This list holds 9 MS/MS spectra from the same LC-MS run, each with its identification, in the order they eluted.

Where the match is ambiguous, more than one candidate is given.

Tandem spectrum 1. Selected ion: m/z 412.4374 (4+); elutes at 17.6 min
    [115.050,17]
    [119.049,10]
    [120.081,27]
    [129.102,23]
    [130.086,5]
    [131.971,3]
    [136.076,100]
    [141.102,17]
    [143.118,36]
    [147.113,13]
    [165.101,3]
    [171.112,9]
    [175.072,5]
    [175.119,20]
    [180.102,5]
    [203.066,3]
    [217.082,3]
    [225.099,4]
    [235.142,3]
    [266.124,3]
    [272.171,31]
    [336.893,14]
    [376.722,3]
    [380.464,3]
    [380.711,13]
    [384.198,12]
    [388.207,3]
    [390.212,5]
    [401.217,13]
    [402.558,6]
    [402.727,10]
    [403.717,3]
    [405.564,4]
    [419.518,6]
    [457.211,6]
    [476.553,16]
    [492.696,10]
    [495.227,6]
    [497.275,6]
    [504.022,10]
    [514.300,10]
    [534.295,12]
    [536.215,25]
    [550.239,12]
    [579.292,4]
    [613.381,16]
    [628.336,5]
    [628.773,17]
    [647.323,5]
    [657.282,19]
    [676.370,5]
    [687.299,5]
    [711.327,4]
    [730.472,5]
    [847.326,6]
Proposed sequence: YGIK(gg)SHC(cam)HC(cam)TNR
ID confidence: 0.99
Also possible: -
Backbone bonds with an ion: 9 of 11; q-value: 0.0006; Protein: Probable JmjC domain-containing histone demethylation protein 2C (Jmjd1c, Q69ZK6); Position in protein: 1738-1749; Precursor neutral mass: 1645.720 Da
Fragment assignments: 136.076 [Y immonium], 175.119 [y1], 390.212 [y3], 492.696 [y7(2+)], 495.227 [y11(3+)], 536.215 [y8(2+)], 550.239 [y4], 657.282 [y9(2+)], 687.299 [y5], 847.326 [y6]

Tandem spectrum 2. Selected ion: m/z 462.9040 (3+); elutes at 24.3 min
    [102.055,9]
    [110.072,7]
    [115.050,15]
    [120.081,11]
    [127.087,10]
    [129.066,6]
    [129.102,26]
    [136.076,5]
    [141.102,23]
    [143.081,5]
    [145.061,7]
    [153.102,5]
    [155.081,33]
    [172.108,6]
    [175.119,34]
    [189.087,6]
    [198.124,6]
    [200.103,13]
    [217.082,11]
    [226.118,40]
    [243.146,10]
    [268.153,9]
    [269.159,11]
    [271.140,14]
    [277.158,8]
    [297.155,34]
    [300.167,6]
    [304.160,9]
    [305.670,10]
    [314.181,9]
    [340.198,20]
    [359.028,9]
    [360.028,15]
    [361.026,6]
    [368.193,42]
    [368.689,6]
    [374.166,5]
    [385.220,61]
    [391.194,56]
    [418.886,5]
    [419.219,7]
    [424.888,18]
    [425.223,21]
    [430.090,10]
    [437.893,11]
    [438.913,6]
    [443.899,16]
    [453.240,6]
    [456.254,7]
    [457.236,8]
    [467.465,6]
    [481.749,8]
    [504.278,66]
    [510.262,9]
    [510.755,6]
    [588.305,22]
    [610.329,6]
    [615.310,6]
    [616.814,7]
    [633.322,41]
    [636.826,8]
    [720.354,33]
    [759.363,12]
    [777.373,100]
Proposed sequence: PGAAAK(gg)GSELSER
ID confidence: 0.99
Also possible: -
Backbone bonds with an ion: 11 of 12; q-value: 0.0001; Protein: Translation initiation factor eIF2B subunit beta (Eif2b2, Q99LD9); Position in protein: 2-14; Precursor neutral mass: 1385.690 Da
Fragment assignments: 102.055 [E immonium], 127.087 [a2], 129.066 [internal-GA], 143.081 [internal-AA], 145.061 [internal-GS], 155.081 [b2], 175.119 [y1], 189.087 [internal-SE-CO], 198.124 [a3], 200.103 [internal-GAA], 217.082 [internal-SE], 226.118 [b3], 269.159 [a4], 271.140 [internal-GAAA], 297.155 [b4], 300.167 [internal-K(gg)G], 304.160 [y2], 305.670 [b6(2+)], 314.181 [internal-AK(gg)], 340.198 [a5], 368.193 [b5], 368.689 [b8-H2O(2+)], 374.166 [y3-NH3], 385.220 [internal-AAK(gg)], 391.194 [y3], 456.254 [internal-AAAK(gg)], 504.278 [y4], 510.262 [y8(2+)], 610.329 [b6], 615.310 [y5-H2O], 616.814 [y11(2+)], 633.322 [y5], 720.354 [y6], 759.363 [y7-H2O], 777.373 [y7]

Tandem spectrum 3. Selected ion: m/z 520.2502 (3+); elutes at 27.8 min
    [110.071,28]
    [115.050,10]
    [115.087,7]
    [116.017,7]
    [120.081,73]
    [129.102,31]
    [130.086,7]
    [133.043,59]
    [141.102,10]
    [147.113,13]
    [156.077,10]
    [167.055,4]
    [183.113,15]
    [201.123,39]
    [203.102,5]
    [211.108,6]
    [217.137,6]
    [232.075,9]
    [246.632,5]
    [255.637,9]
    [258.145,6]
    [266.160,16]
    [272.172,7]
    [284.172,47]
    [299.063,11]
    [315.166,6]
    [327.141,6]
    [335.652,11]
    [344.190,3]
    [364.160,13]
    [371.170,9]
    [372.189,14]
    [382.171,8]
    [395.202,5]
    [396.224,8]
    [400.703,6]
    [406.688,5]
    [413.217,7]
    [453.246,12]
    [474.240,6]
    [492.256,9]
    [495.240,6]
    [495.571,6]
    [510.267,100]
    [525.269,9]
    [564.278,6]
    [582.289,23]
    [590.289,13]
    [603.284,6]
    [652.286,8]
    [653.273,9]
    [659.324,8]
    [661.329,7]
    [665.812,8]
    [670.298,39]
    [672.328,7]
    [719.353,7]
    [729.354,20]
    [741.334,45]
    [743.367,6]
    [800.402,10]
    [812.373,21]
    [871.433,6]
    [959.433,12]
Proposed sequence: EVK(gg)EFAAC(cam)PEHK
ID confidence: 0.99
Also possible: -
Backbone bonds with an ion: 9 of 11; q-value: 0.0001; Protein: Caspase-1 (Casp1, P29452); Position in protein: 213-224; Precursor neutral mass: 1557.729 Da
Fragment assignments: 110.071 [H immonium], 120.081 [F immonium], 129.102 [y1-H2O], 130.086 [y1-NH3], 133.043 [C(cam) immonium], 147.113 [y1], 201.123 [a2], 211.108 [b2-H2O], 232.075 [internal-AC(cam)], 246.632 [y4-H2O(2+)], 255.637 [y4(2+)], 266.160 [y2-H2O], 284.172 [y2], 327.141 [y5-NH3(2+)], 335.652 [y5(2+)], 344.190 [internal-K(gg)E-CO], 364.160 [internal-PEH], 371.170 [y6(2+)], 372.189 [internal-K(gg)E], 395.202 [y3-H2O], 400.703 [b6-H2O(2+)], 406.688 [y7(2+)], 413.217 [y3], 453.246 [b3-H2O], 492.256 [y4-H2O], 510.267 [y4], 582.289 [b4-H2O], 590.289 [internal-K(gg)EFA], 652.286 [y5-H2O], 653.273 [y5-NH3], 665.812 [y10(2+)], 670.298 [y5], 729.354 [b5-H2O], 741.334 [y6], 800.402 [b6-H2O], 812.373 [y7], 871.433 [b7-H2O], 959.433 [y8]

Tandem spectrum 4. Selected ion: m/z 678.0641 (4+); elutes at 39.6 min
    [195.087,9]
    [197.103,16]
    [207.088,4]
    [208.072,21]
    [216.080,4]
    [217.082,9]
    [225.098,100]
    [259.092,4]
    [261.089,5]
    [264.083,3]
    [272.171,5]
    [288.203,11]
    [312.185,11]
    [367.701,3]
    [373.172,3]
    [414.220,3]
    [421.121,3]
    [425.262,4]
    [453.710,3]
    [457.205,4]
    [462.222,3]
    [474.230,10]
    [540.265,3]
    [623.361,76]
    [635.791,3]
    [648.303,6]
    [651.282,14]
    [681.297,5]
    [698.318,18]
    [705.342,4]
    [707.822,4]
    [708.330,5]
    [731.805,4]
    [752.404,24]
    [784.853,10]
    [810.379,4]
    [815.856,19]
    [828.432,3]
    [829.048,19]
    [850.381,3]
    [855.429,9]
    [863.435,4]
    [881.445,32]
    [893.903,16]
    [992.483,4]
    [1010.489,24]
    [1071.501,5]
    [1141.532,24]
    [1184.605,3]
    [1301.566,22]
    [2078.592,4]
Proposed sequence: SHPGSSQK(gg)GVSEIC(cam)MEEEPTHLR
ID confidence: 0.99
Also possible: -
Backbone bonds with an ion: 13 of 22; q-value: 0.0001; Protein: Phospholipid-transporting ATPase ABCA1 (Abca1, P41233); Position in protein: 874-896; Precursor neutral mass: 2708.227 Da
Fragment assignments: 197.103 [a2], 207.088 [b2-H2O], 217.082 [internal-SE], 225.098 [b2], 259.092 [internal-EE], 261.089 [internal-ME], 288.203 [y2], 312.185 [y5(2+)], 367.701 [y6-H2O(2+)], 373.172 [internal-GVSE], 421.121 [internal-C(cam)ME], 425.262 [y3], 453.710 [b8-NH3(2+)], 457.205 [internal-PGSSQ], 462.222 [b8(2+)], 540.265 [b10(2+)], 623.361 [y5], 648.303 [b12(2+)], 651.282 [y10(2+)], 681.297 [b7], 707.822 [y11(2+)], 708.330 [y11(2+) isotope], 752.404 [y6], 784.853 [b14(2+)], 815.856 [y13(2+)], 829.048 [y21(3+)], 850.381 [b15(2+)], 863.435 [y7-H2O], 881.445 [y7], 893.903 [y15(2+)], 992.483 [y8-H2O], 1010.489 [y8], 1141.532 [y9], 1301.566 [y10]

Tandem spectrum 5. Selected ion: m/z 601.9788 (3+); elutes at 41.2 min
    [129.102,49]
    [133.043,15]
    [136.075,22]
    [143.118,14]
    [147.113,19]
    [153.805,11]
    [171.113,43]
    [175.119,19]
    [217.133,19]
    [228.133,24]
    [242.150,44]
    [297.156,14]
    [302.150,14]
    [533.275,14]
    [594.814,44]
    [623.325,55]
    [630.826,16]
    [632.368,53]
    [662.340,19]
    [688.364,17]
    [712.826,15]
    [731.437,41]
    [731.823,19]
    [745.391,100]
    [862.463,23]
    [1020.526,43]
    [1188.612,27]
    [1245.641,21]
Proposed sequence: LGGSPFGPAGTGK(gg)TESVK
ID confidence: 0.90
Also possible: -
Backbone bonds with an ion: 8 of 17; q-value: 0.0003; Protein: Cytoplasmic dynein 1 heavy chain 1 (Dync1h1, Q9JHU4); Position in protein: 1898-1915; Precursor neutral mass: 1802.915 Da
Fragment assignments: 129.102 [y1-H2O], 143.118 [a2], 147.113 [y1], 171.113 [b2], 228.133 [b3], 297.156 [b4-H2O], 302.150 [internal-PFG], 594.814 [y11(2+)], 623.325 [y12(2+)], 745.391 [y14(2+)], 862.463 [y7], 1020.526 [y9], 1188.612 [y11], 1245.641 [y12]

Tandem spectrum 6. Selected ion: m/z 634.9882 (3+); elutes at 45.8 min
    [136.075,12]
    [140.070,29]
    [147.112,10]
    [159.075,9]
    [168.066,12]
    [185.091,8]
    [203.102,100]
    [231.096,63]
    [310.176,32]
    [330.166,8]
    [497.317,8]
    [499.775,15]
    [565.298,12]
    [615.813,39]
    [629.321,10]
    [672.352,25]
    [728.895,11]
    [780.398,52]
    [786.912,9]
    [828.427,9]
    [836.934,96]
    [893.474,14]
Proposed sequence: TETDLLHNK(gg)AENIYK
ID confidence: 0.90
Also possible: -
Backbone bonds with an ion: 6 of 14; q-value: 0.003; Protein: Regulator of G-protein signaling 1 (Rgs1, Q9JL25); Position in protein: 124-138; Precursor neutral mass: 1901.943 Da
Fragment assignments: 136.075 [Y immonium], 147.112 [y1], 203.102 [a2], 231.096 [b2], 310.176 [y2], 330.166 [internal-TDL], 615.813 [y9(2+)], 672.352 [y10(2+)], 728.895 [y11(2+)], 828.427 [y13-NH3(2+)], 836.934 [y13(2+)]

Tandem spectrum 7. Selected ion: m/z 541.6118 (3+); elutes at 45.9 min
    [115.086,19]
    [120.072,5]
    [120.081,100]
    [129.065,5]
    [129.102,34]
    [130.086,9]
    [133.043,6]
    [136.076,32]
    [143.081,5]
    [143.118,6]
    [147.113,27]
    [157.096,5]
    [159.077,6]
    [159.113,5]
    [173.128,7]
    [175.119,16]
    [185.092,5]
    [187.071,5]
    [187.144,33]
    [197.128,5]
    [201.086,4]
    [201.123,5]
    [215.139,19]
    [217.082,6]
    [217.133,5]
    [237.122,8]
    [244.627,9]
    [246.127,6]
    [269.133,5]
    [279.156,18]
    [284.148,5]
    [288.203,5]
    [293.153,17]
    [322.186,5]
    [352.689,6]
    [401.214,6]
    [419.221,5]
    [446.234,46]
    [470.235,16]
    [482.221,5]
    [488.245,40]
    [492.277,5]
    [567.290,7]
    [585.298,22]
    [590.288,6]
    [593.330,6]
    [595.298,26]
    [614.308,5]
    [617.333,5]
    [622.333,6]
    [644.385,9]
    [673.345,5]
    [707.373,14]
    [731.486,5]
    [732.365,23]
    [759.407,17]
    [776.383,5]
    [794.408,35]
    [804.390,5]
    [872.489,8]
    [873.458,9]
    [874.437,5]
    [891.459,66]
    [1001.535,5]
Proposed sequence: SK(gg)ASPFPSNTTLMK
ID confidence: 0.99
Also possible: -
Backbone bonds with an ion: 9 of 13; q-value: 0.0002; Protein: Telomerase protein component 1 (Tep1, P97499); Position in protein: 588-601; Precursor neutral mass: 1621.814 Da
Fragment assignments: 120.081 [F immonium], 129.102 [y1-H2O], 130.086 [y1-NH3], 147.113 [y1], 157.096 [internal-SP-CO], 159.077 [internal-AS], 185.092 [internal-SP], 187.144 [internal-TL-CO], 197.128 [internal-TL-H2O], 215.139 [internal-TL], 244.627 [b4(2+)], 284.148 [b5-H2O(2+)], 293.153 [b5(2+)], 401.214 [b3], 446.234 [y8(2+)], 470.235 [b4-H2O], 488.245 [b4], 567.290 [b5-H2O], 585.298 [b5], 593.330 [y5], 673.345 [b12(2+)], 707.373 [y6], 732.365 [b6], 794.408 [y7], 874.437 [y8-NH3], 891.459 [y8]

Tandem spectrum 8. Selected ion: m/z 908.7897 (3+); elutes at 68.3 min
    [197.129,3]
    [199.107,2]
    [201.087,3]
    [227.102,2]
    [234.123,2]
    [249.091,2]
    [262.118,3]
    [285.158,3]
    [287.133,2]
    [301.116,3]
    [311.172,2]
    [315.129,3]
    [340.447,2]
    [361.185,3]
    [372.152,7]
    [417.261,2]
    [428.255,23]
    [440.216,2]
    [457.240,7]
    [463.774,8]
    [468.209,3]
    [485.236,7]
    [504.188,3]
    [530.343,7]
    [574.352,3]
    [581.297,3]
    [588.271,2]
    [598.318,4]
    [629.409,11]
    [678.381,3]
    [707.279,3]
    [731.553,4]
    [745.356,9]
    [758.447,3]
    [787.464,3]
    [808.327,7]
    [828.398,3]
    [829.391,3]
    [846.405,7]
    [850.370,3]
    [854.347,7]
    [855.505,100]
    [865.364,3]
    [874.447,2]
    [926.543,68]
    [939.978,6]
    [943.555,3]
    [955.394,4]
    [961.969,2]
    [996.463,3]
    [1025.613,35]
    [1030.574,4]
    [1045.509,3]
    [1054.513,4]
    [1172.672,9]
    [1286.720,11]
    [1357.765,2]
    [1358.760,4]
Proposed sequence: AENGLLM(ox)TPC(cam)YTANFVAPEVLK(gg)R
ID confidence: 0.99
Also possible: -
Backbone bonds with an ion: 17 of 22; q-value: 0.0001; Precursor neutral mass: 2723.347 Da
Fragment assignments: 199.107 [internal-TP], 201.087 [b2], 227.102 [internal-PE], 234.123 [internal-NF-CO], 249.091 [internal-M(ox)T], 262.118 [internal-NF], 285.158 [internal-NGL], 287.133 [a3], 301.116 [internal-ENG], 315.129 [b3], 361.185 [internal-NFV], 372.152 [b4], 417.261 [y2], 428.255 [y6(2+)], 457.240 [a5], 463.774 [y7(2+)], 468.209 [b5-NH3], 485.236 [b5], 530.343 [y3], 581.297 [b6-NH3], 598.318 [b6], 629.409 [y4], 707.279 [internal-PC(cam)YTAN], 745.356 [b7], 758.447 [y5], 828.398 [b8-H2O], 846.405 [b8], 855.505 [y6], 926.543 [y7], 939.978 [y15(2+)], 1025.613 [y8], 1172.672 [y9], 1286.720 [y10], 1357.765 [y11], 1358.760 [y11 isotope]

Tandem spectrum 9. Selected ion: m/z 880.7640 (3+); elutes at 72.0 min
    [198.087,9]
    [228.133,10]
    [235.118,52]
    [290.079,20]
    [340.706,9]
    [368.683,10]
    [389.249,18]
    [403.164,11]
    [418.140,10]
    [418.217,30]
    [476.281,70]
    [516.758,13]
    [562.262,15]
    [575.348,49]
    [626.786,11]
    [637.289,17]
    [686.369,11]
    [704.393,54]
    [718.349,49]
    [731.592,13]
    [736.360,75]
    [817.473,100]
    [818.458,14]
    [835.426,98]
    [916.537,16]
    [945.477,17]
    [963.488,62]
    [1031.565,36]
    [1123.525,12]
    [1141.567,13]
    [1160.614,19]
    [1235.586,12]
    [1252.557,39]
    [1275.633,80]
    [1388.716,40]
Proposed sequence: HPSVESVVQC(cam)EIDEDVIEVSK(gg)K
ID confidence: 0.99
Also possible: -
Backbone bonds with an ion: 16 of 21; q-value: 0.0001; Protein: Spermidine synthase (Srm, Q64674); Position in protein: 114-135; Precursor neutral mass: 2639.270 Da
Fragment assignments: 228.133 [internal-VQ], 235.118 [b2], 290.079 [internal-C(cam)E], 368.683 [b7(2+)], 389.249 [y2], 403.164 [internal-C(cam)EI], 418.140 [internal-QC(cam)E], 418.217 [b8(2+)], 476.281 [y3], 562.262 [b10(2+)], 575.348 [y4], 626.786 [b11(2+)], 637.289 [b6], 704.393 [y5], 718.349 [b7-H2O], 736.360 [b7], 817.473 [y6], 835.426 [b8], 916.537 [y7], 945.477 [b9-H2O], 963.488 [b9], 1031.565 [y8], 1123.525 [b10], 1160.614 [y9], 1252.557 [b11], 1275.633 [y10], 1388.716 [y11]

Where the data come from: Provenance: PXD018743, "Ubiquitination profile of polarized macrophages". The sample derives from Mus musculus. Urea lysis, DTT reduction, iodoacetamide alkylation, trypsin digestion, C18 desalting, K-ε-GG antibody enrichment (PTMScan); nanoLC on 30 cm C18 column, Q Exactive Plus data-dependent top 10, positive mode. Experimental condition: material: macrophages; treatment: interleukin-4; extract: K-ε-GG ubiquitin remnant peptide enrichment. The protease here was trypsin. The method of fragmentation was HCD.